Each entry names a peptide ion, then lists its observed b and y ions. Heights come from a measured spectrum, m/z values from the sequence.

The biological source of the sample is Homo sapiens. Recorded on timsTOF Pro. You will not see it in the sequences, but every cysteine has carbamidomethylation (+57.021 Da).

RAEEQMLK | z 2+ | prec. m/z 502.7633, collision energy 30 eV
260.197 21 = y2
357.188 19 = b3
391.237 23 = y3
486.231 56 = b4
614.289 100 = b5
648.339 27 = y5
745.330 62 = b6
777.381 6 = y6
848.418 15 = y7
858.414 29 = b7

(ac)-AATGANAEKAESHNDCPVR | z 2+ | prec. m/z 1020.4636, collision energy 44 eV
528.241 12 = b6
531.271 75 = y4
599.278 12 = b7
728.321 100 = b8
760.341 58 = y6
897.400 41 = y7
927.453 12 = b10
984.432 32 = y8
1056.496 49 = b11
1113.474 12 = y9
1184.511 14 = y10
1441.649 14 = y12
1509.656 26 = b15

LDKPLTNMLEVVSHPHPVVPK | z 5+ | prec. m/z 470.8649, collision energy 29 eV
229.118 100 = b2
244.166 59 = y2
270.181 84 = y5^2
343.234 13 = y3
391.724 75 = b7^2
455.767 71 = y8^2
539.355 13 = y5
567.350 23 = b5
598.351 48 = y11^2
676.414 11 = y6
773.467 26 = y7
782.441 74 = b7

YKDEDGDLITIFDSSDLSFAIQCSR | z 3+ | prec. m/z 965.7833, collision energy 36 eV
262.151 17 = y2
292.166 14 = b2
422.182 98 = y3
441.219 34 = y7^2
468.701 8 = b8^2
484.735 24 = y8^2
525.243 30 = b9^2
541.277 21 = y9^2
550.240 82 = y4
575.767 28 = b10^2
598.790 25 = y10^2
632.309 32 = b11^2
642.306 12 = y11^2
651.262 29 = b5
663.324 100 = y5
685.822 22 = y12^2
705.843 21 = b12^2
708.284 10 = b6
734.361 67 = y6
763.357 19 = b13^2
806.872 37 = b14^2
816.870 28 = y14^2
823.310 14 = b7
850.388 8 = b15^2
873.412 10 = y15^2
881.430 69 = y7
907.902 29 = b16^2
923.936 25 = y16^2
936.395 25 = b8
964.444 38 = b17^2
968.462 58 = y8
1007.960 37 = b18^2
1049.479 32 = b9
1081.494 4 = b19^2
1081.546 22 = y9
1117.013 34 = b20^2
1150.526 13 = b10
1173.555 23 = b21^2
1180.557 12 = y21^2
1196.573 26 = y10
1237.584 4 = b22^2
1245.079 10 = y22^2
1263.610 24 = b11
1283.605 8 = y11
1302.592 5 = y23^2
1370.637 10 = y12
1410.679 4 = b12

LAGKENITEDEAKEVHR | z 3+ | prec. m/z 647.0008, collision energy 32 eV
312.178 8 = y2
334.696 66 = y5^2
370.214 47 = y6^2
370.245 31 = b4
411.246 92 = y3
414.235 54 = b8^2
434.735 54 = y7^2
492.249 47 = y8^2
499.287 48 = b5
536.269 37 = b10^2
540.289 47 = y4
556.770 65 = y9^2
600.791 42 = b11^2
607.294 56 = y10^2
613.330 36 = b6
663.836 61 = y11^2
668.384 26 = y5
720.857 73 = y12^2
726.414 42 = b7
739.421 36 = y6
764.878 44 = b14^2
785.379 100 = y13^2
814.412 44 = b15^2
827.462 8 = b8
849.426 21 = y14^2
868.464 8 = y7
877.937 67 = y15^2
882.942 38 = b16^2
913.456 52 = y16^2
956.505 9 = b9
983.490 36 = y8
1071.532 10 = b10
1112.533 10 = y9
1200.574 33 = b11
1213.581 21 = y10

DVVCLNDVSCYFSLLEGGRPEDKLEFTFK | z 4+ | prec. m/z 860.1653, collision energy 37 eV
215.103 60 = b2
294.181 26 = y2
314.171 100 = b3
395.229 9 = y3
474.202 26 = b4
514.277 66 = y8^2
542.297 20 = y4
587.286 52 = b5
627.324 75 = y10^2
671.340 40 = y5
701.329 20 = b6
705.375 19 = y11^2
733.886 34 = y12^2
762.396 61 = y13^2
784.424 9 = y6
816.356 48 = b7
826.918 55 = y14^2
883.460 68 = y15^2
912.519 44 = y7
915.424 28 = b8
940.002 33 = y16^2
983.518 74 = y17^2
1002.456 34 = b9
1057.052 41 = y18^2
1093.006 27 = b19^2
1138.583 41 = y19^2
1206.054 26 = b21^2
1218.599 57 = y20^2
1253.641 27 = y10
1262.115 66 = y21^2
1311.649 36 = y22^2
1325.550 40 = b11
1482.726 45 = y25^2

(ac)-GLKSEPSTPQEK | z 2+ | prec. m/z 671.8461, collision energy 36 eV
404.214 32 = y3
428.250 61 = b4
501.267 48 = y4
557.293 100 = b5
654.346 13 = b6
842.425 70 = b8
939.478 39 = b9
1067.537 35 = b10
1196.579 13 = b11

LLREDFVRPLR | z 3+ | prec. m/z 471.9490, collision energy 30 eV
271.182 34 = y4^2
288.203 100 = y2
314.177 91 = b5^2
385.256 54 = y3
394.250 67 = y6^2
451.764 75 = y7^2
512.319 72 = b4
516.285 30 = y8^2
541.357 72 = y4
620.364 57 = b10^2
627.346 68 = b5
774.414 57 = b6

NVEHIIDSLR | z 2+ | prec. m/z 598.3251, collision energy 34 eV
343.161 27 = b3
375.235 40 = y3
480.220 19 = b4
593.304 42 = b5
603.346 100 = y5
716.430 56 = y6
853.489 43 = y7
982.532 32 = y8

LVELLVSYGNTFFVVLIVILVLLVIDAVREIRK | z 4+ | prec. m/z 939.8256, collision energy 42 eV
342.202 100 = b3
455.286 14 = b4
550.333 77 = y9^2
568.370 77 = b5
599.867 77 = y10^2
656.409 36 = y11^2
762.485 84 = y13^2
819.027 66 = y14^2
875.569 86 = y15^2
917.534 71 = b8
925.104 34 = y16^2
981.646 60 = y17^2
1038.188 73 = y18^2
1087.722 51 = y19^2
1088.599 36 = b10
1137.256 53 = y20^2
1210.790 60 = y21^2

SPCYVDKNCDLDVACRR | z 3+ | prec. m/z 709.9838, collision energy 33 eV
331.182 45 = y5^2
345.123 60 = b3
388.695 15 = y6^2
445.237 54 = y7^2
491.251 28 = y3
502.751 26 = y8^2
508.186 9 = b4
562.288 30 = y4
582.766 42 = y9^2
607.254 26 = b5
639.788 48 = y10^2
661.356 38 = y5
703.835 39 = y11^2
722.281 29 = b6
761.348 100 = y12^2
810.883 70 = y13^2
892.414 79 = y14^2
964.419 32 = b8
972.430 31 = y15^2
977.416 37 = b16^2

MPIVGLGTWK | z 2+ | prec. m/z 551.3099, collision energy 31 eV
229.101 18 = b2
333.192 100 = y2
342.185 54 = b3
434.240 25 = y3
441.253 32 = b4
491.261 50 = y4
498.274 50 = b5
604.345 41 = y5
611.359 28 = b6
661.367 85 = y6
668.380 24 = b7
760.435 72 = y7
873.519 51 = y8
970.572 65 = y9

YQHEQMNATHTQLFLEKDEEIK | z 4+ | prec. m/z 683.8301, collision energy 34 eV
260.197 100 = y2
429.188 72 = b3
502.269 51 = y8^2
633.309 51 = y5
686.289 68 = b5
735.315 15 = b12^2
761.404 15 = y6
817.330 28 = b6
890.447 48 = y7
1002.410 26 = b8
1003.531 28 = y8